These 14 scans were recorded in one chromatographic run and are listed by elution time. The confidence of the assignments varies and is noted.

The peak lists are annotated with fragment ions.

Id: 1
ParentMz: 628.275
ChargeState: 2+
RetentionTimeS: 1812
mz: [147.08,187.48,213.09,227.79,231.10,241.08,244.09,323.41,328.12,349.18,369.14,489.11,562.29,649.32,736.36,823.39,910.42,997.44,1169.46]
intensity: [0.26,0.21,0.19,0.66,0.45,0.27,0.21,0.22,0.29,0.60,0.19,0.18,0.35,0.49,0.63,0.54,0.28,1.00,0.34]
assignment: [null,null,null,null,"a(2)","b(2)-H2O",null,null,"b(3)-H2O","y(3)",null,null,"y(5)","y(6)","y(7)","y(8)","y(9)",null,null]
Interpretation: EESSSSSNVSSR [0.99]

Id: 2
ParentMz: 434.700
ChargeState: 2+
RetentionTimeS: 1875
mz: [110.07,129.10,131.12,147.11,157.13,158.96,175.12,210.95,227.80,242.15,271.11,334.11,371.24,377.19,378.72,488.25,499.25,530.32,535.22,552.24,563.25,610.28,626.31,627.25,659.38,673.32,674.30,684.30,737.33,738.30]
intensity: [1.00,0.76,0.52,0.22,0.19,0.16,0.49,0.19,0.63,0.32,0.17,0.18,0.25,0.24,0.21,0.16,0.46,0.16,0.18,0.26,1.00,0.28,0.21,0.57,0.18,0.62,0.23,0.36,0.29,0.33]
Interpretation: unidentified

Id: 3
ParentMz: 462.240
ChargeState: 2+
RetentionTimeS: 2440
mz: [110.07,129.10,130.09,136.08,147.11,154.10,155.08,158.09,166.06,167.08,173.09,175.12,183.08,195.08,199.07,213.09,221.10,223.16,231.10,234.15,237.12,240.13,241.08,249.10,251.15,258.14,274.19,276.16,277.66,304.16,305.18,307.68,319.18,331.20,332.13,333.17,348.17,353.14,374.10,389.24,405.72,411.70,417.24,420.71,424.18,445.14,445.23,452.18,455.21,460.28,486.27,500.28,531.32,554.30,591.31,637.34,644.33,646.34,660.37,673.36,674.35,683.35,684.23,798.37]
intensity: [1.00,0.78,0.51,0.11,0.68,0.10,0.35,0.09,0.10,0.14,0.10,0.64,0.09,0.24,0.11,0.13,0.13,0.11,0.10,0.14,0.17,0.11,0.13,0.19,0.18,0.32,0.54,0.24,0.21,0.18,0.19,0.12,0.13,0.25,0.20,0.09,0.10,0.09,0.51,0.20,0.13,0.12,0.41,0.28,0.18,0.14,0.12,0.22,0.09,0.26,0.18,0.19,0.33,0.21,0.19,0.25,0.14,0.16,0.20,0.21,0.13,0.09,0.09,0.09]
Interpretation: not identified

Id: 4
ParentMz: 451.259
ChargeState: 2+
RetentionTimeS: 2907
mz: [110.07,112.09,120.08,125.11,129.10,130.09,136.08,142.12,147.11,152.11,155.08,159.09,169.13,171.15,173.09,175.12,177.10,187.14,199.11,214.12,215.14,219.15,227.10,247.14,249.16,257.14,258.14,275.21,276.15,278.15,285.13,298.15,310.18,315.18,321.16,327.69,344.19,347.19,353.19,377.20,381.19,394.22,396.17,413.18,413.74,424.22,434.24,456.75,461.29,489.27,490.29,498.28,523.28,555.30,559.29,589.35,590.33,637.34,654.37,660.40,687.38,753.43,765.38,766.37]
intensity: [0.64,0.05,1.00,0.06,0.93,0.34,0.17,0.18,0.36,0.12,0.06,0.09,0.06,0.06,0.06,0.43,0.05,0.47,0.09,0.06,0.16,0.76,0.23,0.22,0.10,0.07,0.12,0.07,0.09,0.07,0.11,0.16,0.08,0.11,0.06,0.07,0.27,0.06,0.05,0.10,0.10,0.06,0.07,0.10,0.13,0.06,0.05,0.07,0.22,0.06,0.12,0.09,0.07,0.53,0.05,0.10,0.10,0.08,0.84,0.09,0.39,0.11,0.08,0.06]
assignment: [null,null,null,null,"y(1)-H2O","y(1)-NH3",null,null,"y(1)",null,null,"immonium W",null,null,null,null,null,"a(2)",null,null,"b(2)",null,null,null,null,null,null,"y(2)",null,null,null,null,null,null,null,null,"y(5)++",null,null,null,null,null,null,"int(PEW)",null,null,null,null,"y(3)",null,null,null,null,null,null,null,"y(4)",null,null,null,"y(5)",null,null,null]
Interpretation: LTPEWKK [0.90]

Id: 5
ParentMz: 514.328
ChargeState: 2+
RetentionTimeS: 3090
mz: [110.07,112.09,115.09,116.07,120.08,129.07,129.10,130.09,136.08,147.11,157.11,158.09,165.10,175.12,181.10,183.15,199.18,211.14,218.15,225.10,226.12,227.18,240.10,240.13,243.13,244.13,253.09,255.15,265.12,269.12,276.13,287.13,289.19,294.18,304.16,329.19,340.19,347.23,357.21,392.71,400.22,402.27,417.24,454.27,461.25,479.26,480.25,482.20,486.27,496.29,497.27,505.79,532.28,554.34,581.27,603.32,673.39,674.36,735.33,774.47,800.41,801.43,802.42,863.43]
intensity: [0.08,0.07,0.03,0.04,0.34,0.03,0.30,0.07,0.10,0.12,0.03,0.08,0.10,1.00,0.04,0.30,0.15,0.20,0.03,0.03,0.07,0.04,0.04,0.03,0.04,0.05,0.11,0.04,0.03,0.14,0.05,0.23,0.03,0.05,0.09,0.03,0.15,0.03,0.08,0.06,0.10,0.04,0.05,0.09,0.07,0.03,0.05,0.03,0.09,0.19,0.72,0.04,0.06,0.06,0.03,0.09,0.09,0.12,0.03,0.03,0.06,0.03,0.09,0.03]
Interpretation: no peptide assigned

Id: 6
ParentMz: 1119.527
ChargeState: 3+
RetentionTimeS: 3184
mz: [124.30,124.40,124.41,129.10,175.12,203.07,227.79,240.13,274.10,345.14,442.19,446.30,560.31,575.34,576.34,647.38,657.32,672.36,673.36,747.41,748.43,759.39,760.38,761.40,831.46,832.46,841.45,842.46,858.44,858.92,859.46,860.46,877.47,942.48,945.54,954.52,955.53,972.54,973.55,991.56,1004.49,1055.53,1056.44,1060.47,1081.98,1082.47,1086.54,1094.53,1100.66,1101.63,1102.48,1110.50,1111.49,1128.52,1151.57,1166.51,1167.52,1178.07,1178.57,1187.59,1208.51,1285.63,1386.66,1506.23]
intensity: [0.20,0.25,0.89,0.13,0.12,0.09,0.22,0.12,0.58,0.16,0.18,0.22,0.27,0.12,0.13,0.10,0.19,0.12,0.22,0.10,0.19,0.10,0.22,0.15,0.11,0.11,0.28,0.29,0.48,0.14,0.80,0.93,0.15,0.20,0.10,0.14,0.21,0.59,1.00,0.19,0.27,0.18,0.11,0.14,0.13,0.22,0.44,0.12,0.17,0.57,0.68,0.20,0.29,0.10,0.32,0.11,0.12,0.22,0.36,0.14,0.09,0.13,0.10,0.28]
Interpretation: no peptide assigned

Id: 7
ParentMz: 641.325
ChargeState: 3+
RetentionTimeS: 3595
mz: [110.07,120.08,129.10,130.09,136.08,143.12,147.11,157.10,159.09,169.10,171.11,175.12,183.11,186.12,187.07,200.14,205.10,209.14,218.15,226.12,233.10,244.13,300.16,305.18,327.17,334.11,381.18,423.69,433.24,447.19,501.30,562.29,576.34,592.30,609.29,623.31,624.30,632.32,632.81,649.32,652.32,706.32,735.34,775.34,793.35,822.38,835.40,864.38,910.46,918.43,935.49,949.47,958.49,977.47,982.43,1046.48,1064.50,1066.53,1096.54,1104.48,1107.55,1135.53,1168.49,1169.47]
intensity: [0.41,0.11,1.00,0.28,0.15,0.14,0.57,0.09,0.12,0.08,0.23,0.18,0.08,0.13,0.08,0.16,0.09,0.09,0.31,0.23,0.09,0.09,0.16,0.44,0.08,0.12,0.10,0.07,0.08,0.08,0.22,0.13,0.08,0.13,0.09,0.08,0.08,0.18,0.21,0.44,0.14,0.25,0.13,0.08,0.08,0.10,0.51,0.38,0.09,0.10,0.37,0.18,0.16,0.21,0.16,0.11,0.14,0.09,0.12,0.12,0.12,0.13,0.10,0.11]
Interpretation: unknown
Seems to contain ions of: LGEM[Oxidation]WSEQSAK, 2+, precursor 641.29. Ions: 147.11 [y(1)], 171.11 [b(2)], 218.15 [y(2)], 300.16 [b(3)], 305.18 [y(3)], 433.24 [y(4)], 447.19 [b(4)], 562.29 [y(5)], 649.32 [y(6)], 835.40 [y(7)], 982.43 [y(8)], 1168.49 [y(10)]

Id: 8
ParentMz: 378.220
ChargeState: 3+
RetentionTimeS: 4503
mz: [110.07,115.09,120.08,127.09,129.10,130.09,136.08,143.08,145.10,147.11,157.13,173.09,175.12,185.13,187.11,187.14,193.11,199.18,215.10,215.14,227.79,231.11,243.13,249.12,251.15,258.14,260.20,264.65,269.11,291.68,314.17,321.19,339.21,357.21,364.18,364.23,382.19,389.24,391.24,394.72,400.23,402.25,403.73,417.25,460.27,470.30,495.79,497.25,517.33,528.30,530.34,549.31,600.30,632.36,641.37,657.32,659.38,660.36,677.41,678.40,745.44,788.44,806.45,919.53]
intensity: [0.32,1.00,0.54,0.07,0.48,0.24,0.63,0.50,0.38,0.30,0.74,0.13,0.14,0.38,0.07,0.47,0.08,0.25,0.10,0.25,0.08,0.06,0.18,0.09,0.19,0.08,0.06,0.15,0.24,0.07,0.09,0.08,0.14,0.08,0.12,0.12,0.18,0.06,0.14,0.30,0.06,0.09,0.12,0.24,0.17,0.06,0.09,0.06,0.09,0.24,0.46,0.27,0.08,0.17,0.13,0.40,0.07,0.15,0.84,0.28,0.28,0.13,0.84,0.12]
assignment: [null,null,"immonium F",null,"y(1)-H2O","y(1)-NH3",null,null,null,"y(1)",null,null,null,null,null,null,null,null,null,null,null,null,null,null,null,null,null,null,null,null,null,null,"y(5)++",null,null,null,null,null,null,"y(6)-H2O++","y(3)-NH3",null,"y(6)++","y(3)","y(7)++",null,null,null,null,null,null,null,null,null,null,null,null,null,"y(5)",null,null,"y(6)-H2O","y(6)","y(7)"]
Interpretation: GRLELFRNK [0.50]

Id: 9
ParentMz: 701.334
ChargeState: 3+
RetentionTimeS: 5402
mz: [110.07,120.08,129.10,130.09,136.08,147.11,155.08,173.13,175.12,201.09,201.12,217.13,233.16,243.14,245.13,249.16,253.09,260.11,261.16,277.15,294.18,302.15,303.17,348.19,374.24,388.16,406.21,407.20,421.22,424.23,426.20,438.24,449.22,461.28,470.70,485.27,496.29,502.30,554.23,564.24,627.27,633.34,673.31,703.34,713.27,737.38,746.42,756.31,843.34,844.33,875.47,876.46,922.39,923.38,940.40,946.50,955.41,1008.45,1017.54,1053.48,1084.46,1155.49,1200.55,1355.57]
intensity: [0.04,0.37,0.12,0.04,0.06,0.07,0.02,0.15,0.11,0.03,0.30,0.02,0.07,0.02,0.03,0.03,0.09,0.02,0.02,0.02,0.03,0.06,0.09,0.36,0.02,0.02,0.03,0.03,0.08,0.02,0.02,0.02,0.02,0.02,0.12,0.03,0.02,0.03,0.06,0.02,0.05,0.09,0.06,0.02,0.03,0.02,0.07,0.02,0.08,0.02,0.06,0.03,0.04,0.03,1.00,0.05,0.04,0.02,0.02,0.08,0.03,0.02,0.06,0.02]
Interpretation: no reliable match

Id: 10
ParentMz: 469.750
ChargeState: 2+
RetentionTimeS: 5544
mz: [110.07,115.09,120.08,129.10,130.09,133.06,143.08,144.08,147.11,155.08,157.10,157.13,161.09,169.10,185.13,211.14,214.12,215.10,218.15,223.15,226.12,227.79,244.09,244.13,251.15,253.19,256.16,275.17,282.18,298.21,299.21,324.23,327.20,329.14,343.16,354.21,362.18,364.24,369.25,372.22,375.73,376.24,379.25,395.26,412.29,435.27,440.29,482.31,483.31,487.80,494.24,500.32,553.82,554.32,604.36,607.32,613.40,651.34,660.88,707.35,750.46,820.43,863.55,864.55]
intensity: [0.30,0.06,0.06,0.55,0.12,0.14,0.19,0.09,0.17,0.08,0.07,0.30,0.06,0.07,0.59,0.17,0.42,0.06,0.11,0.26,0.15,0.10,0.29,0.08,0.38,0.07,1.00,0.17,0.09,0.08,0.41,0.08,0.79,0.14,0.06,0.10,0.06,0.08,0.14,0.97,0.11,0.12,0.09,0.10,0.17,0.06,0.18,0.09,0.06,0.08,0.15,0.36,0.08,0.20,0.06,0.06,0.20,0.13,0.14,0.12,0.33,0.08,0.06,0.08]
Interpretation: unidentified
Seems to contain ions of: LAAAILGGVDQIHIKPGAK, 4+, precursor 468.78. Ions: 147.11 [y(1)], 185.13 [b(2)], 218.15 [y(2)], 256.16 [b(3)], 275.17 [y(3)], 327.20 [b(4)], 372.22 [y(4)], 440.29 [b(5)], 500.32 [y(5)], 613.40 [y(6)], 750.46 [y(7)], 863.55 [y(8)]

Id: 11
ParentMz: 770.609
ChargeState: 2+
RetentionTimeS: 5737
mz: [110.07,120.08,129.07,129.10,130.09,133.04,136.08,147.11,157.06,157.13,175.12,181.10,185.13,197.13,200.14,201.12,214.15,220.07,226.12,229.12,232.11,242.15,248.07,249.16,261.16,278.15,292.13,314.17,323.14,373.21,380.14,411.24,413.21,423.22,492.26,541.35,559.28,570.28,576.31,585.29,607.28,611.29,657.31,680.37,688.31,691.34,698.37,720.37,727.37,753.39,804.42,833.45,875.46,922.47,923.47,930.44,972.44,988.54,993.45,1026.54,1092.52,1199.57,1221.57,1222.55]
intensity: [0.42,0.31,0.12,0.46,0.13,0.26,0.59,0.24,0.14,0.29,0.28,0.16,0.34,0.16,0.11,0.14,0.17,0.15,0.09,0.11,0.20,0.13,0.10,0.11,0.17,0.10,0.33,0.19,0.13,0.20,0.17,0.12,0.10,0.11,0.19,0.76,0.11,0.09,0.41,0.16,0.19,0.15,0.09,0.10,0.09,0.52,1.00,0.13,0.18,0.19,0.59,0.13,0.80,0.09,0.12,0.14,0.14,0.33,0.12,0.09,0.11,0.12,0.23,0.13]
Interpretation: unknown

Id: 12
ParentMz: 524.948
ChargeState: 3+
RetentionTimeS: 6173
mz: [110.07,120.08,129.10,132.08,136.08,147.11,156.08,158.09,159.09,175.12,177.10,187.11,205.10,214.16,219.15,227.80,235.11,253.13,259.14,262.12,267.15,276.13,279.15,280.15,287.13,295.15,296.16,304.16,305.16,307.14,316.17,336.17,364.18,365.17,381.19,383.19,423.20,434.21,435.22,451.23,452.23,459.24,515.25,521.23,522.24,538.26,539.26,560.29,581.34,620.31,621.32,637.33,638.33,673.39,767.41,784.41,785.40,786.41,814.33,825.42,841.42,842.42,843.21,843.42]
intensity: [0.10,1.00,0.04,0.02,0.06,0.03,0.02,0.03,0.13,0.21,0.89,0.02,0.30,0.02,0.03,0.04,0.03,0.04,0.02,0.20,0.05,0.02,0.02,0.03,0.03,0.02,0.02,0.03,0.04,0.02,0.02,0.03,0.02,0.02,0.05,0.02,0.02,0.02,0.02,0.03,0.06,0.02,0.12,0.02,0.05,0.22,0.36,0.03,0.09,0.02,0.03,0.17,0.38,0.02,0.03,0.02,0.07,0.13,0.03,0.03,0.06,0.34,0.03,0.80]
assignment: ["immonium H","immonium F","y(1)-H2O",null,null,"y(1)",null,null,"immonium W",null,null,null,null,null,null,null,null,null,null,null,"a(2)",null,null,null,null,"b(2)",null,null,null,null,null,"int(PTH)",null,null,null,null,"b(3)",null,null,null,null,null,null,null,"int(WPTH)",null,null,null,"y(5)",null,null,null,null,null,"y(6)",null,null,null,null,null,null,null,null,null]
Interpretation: FFQLAAQWPTHVK [0.25]

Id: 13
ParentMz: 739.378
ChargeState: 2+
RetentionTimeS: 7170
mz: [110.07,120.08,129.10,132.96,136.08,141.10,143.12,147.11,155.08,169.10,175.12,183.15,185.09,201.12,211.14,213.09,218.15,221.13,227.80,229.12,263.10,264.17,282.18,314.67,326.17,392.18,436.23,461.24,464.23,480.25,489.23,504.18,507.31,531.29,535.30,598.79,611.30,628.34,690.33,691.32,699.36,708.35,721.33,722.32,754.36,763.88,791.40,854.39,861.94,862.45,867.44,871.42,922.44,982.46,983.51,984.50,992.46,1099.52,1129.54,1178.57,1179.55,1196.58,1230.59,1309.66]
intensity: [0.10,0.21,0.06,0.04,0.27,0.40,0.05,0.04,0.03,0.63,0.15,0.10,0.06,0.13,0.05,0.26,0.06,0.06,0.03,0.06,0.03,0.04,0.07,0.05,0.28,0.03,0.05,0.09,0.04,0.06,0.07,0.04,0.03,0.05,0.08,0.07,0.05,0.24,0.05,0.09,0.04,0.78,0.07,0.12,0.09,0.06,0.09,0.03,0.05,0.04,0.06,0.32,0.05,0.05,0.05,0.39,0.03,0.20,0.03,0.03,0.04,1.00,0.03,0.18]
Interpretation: no peptide assigned
Seems to contain ions of: DLYANTVLSGGTTMYPGIADR, 3+, precursor 739.03. Ions: 175.12 [y(1)], 229.12 [b(2)], 392.18 [b(3)], 531.29 [y(5)], 628.34 [y(6)], 791.40 [y(7)], 922.44 [y(8)]

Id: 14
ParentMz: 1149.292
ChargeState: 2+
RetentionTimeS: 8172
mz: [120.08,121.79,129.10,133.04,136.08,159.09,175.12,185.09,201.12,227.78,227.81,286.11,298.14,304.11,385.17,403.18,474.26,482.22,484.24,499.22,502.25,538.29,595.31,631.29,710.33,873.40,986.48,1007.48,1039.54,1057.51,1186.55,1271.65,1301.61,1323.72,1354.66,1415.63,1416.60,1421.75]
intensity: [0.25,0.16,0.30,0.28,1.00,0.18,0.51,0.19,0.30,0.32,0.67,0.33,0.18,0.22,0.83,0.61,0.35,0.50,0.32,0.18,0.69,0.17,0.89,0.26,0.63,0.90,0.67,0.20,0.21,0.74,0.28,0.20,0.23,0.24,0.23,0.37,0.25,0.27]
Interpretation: unknown

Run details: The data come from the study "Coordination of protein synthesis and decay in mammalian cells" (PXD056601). The sample derives from Mus musculus. Peptides were produced with trypsin as the protease. Peptides were fragmented with HCD and the spectra were recorded on Orbitrap Exploris 480.